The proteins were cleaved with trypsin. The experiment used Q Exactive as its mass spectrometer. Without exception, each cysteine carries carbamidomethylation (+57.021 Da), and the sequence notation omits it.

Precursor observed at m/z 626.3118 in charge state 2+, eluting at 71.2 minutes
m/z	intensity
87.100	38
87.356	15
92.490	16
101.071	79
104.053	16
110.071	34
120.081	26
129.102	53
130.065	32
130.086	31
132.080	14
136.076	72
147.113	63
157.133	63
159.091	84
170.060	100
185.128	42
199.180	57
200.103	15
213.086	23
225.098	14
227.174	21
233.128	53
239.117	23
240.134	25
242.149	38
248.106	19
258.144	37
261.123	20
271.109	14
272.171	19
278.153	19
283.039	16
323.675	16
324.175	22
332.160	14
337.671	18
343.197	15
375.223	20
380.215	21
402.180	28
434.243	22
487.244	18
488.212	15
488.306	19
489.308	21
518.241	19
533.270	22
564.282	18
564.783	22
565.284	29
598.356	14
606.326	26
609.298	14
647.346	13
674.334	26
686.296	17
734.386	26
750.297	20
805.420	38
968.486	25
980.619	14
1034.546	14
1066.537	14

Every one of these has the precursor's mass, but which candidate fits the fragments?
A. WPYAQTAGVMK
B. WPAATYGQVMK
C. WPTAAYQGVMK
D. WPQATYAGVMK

Answer: A (WPYAQTAGVMK).

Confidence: 0.99
Peak assignments: immonium Q at 101.071, immonium M at 104.053, y1-H2O at 129.102, y1-NH3 at 130.086, immonium Y at 136.076, y1 at 147.113, immonium W at 159.091, y2 at 278.153, internal-PYA at 332.160, y4 at 434.243, b4 at 518.241, y10++ at 533.270, y6 at 606.326, y7 at 734.386, y8 at 805.420, y9 at 968.486